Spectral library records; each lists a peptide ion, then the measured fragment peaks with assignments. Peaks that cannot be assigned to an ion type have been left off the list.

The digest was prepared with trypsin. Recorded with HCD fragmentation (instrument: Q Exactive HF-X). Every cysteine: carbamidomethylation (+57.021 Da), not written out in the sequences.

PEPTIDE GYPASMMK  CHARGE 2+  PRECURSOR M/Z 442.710
129.104	111	y1-H2O
130.088	68	y1-NH3
136.078	999	immonium Y
147.115	143	y1
193.100	247	a2
221.095	19	b2
256.132	26	int. PAS
278.156	22	y2
332.666	183	y6^2
387.172	36	int. PASM
409.198	11	y3
496.233	56	y4
518.220	11	int. PASMM
567.269	67	y5
664.324	139	y6
Confidence: high, 99%

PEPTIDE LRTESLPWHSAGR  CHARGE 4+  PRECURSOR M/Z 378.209
102.057	83	immonium E
110.073	485	immonium H
159.094	125	immonium W
175.123	86	y1
253.169	169	b2-NH3
255.136	82	y5-H2O^2
264.141	342	y5^2
270.197	85	b2
270.809	182	y7^3
303.182	108	y3
348.670	180	y6-NH3^2
357.182	242	y6^2
390.219	489	y4
396.704	87	y7-H2O^2
405.709	885	y7^2
462.250	128	y8^2
472.295	81	a4
500.289	288	b4
509.267	76	y5-H2O
527.275	999	y5
559.325	313	a5
569.311	440	b5-H2O
587.322	950	b5
713.358	240	y6
Confidence: high, 99%

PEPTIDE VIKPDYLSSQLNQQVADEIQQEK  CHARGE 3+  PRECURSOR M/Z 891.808
101.073	101	immonium Q
129.104	915	y1-H2O
130.087	38	y1-NH3
136.078	55	immonium Y
147.115	97	y1
185.168	222	a2
200.141	36	int. LN-CO
213.163	136	b2
216.100	47	int. SQ
228.138	62	int. LN
242.189	80	int. IK
243.112	95	int. NQ
257.128	79	int. QQ
258.147	59	y2-H2O
276.159	93	y2
303.133	38	int. SSQ
341.261	42	b3
356.197	57	int. QLN
371.171	65	int. NQQ
376.155	79	int. PDY
386.213	77	y3-H2O
387.193	83	y3-NH3
404.220	156	y3
470.242	37	int. NQQV
484.260	37	int. QLNQ
489.239	68	int. PDYL
504.253	97	int. KPDY
514.270	74	y4-H2O
515.253	116	y4-NH3
532.280	222	y4
566.311	56	b10^2
576.272	50	int. PDYLS
585.304	53	y10-H2O^2
645.368	154	y5
649.331	76	y11-H2O^2
679.876	36	b12^2
716.407	65	b6
735.399	44	b13-NH3^2
743.908	98	b13^2
774.410	179	y6
799.431	60	b14-NH3^2
807.938	58	b14^2
808.438	76	b14^2+i
829.495	137	b7
889.438	337	y7
916.531	68	b8
942.469	43	y8-H2O
943.458	43	y8-NH3
960.476	999	y8
1003.552	45	b9
1059.546	543	y9
1131.621	158	b10
1167.093	38	y20^2
1170.580	129	y10-NH3
1187.607	195	y10
1244.711	108	b11
1298.641	75	y11-NH3
1315.668	77	y11
1358.755	90	b12
1429.706	108	y12
1486.816	37	b13
Confidence: high, 99%